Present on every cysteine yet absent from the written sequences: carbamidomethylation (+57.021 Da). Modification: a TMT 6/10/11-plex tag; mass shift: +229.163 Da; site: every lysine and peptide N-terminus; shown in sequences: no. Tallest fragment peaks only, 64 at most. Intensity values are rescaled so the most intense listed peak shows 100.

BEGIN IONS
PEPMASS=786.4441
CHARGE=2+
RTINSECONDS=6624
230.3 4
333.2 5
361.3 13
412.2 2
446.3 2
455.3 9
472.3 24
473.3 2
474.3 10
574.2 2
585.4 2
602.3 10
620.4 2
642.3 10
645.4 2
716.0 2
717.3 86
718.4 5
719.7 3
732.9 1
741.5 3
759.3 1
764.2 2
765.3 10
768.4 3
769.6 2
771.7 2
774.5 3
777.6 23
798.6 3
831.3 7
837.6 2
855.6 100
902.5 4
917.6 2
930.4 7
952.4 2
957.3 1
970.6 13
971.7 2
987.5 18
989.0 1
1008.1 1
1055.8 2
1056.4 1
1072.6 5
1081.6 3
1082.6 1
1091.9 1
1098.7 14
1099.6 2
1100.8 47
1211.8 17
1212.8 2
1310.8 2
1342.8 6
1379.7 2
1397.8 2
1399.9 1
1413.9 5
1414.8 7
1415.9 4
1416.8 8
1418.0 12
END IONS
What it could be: {"MLQDGGVGIPLSR": 0.99}
Explained intensity: 81%; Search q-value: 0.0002; Protein match: non-specific serine/threonine protein kinase (PAPYR_1119, A0ABQ8UTM3); Taxon: Paratrimastix pyriformis; Measured neutral mass: 1570.874 Da; Residues the ladder does not order: P10-L11
Fragment ions: 333.2 [a1] | 361.3 [b1] | 455.3 [y4-NH3] | 472.3 [y4] | 473.3 [y4 iso1] | 474.3 [b2] | 602.3 [b3] | 642.3 [y6] | 717.3 [b4] | 718.4 [b4 iso1] | 741.5 [y7] | 774.5 [b5] | 777.6 [prec-H2O++] | 798.6 [y8] | 831.3 [b6] | 855.6 [y9] | 902.5 [a7] | 930.4 [b7] | 970.6 [y10] | 971.7 [y10 iso1] | 987.5 [b8] | 1072.6 [a9] | 1081.6 [y11-NH3] | 1098.7 [y11] | 1099.6 [y11 iso1] | 1100.8 [b9] | 1211.8 [y12] | 1212.8 [y12 iso1] | 1310.8 [b11] | 1397.8 [b12]

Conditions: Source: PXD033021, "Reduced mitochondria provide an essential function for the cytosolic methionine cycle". The sample under study is from Paratrimastix pyriformis. Differential centrifugation fractions (9 pellets plus cytosol); SP3 trypsin digestion; TMT10plex labelling; pooled and high-pH reversed-phase fractionated into 8 fractions; nanoLC on 50 cm EASY-Spray column, Orbitrap Fusion SPS-MS3. Conditions of this sample: material: cells; tmt channels: differential centrifugation subcellular fractions (LOPIT). Digestion: trypsin. Which instrument and fragmentation? Orbitrap Fusion and CID. Fragments were measured at unit resolution, so match them within 0.5 m/z.